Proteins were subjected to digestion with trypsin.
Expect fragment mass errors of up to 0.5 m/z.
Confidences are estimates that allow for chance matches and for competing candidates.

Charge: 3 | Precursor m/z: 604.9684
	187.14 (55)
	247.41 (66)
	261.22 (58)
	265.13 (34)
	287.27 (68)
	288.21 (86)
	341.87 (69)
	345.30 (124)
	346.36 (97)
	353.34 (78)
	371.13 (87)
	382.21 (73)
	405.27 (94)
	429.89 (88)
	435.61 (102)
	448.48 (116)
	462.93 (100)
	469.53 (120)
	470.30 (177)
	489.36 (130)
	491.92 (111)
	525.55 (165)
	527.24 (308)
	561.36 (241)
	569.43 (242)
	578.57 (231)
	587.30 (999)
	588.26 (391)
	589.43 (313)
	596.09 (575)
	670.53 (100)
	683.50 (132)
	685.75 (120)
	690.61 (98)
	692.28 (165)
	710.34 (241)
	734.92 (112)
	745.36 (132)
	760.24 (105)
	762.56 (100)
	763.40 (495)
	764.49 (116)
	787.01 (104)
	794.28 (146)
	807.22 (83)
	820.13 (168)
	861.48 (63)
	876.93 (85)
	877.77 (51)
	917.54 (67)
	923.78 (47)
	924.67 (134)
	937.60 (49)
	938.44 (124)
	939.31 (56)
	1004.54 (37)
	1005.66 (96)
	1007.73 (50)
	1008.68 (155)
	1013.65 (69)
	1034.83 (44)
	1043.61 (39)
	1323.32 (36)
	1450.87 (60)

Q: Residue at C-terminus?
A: Arginine, R.

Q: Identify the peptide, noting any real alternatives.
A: EHDSQIVQIAM(ox)EAGLR - secure, 99%

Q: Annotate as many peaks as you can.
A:
m/z 288.21: y2
m/z 345.30: y3
m/z 382.21: b3
m/z 405.27: b7++
m/z 429.89: y8-H2O++
m/z 469.53: b8++
m/z 527.24: y5-H2O
m/z 561.36: b10++
m/z 692.28: y6 or b6-H2O
m/z 710.34: b6
m/z 734.92: b13++
m/z 745.36: y7-H2O
m/z 763.40: y7
m/z 764.49: y7 isotope
m/z 820.13: b15++
m/z 937.60: b8
m/z 1004.54: y9

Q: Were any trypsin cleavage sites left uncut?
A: Zero.